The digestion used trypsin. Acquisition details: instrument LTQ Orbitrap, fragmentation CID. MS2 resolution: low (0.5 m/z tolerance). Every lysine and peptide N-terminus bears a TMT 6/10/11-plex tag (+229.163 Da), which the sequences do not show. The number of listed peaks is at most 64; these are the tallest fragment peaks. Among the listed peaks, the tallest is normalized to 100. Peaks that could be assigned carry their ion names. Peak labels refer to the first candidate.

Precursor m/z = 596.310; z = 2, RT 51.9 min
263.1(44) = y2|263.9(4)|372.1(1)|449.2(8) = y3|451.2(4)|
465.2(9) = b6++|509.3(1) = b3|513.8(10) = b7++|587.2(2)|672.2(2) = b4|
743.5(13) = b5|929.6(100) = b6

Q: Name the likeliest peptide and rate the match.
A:
1. HAAYAWPF	99%

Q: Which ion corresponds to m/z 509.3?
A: At m/z 509.3: b3, corresponding to the first 3 residues (HAA), charge 1+.